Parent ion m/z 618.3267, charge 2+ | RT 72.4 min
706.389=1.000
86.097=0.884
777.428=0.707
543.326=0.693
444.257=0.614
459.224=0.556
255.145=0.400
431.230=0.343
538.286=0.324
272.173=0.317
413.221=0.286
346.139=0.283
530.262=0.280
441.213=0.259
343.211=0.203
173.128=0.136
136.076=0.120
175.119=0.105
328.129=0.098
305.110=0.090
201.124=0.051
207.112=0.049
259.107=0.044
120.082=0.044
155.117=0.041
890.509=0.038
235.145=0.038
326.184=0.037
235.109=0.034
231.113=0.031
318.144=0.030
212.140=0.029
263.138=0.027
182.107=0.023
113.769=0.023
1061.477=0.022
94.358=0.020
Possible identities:
  (-17.03)-QFSLAYVTAPR: 0.99
Formula: C58H86N14O16
Error: +3.4 ppm
Share of listed intensity explained: 90%
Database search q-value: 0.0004
Taxon: Sordaria macrospora
Neutral mass: 1234.639 Da
Explained peaks: 706.389 is y6 | 86.097 is imm L/I | 777.428 is y7 | 543.326 is y5 | 444.257 is y4 | 459.224 is b4 | 255.145 is y2-NH3 | 431.230 is a4 | 272.173 is y2 | 346.139 is b3 | 530.262 is b5 | 441.213 is b4-H2O | 343.211 is y3 | 173.128 is int SL-CO | 136.076 is imm Y | 175.119 is y1 | 328.129 is b3-H2O | 201.124 is int SL | 207.112 is int FS-CO | 259.107 is b2 | 120.082 is imm F | 890.509 is y8 | 235.145 is int YV-CO | 326.184 is y3-NH3 | 235.109 is int FS | 231.113 is a2 | 318.144 is a3 | 263.138 is int YV

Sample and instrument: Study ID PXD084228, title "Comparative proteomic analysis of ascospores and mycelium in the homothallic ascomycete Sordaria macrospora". The origin of the sample is Sordaria macrospora. The study compares the proteomes of wild-type Sordaria macrospora sexual spores (ascospores) and vegetative mycelium to understand spore stress resistance. Three biological replicates per stage were analysed by label-free quantitative LC-MS after gel fractionation of each sample. The sample: genotype: wild type; medium: SWG medium. Digestion protease: trypsin. Instrument: Q Exactive HF; fragmentation: HCD.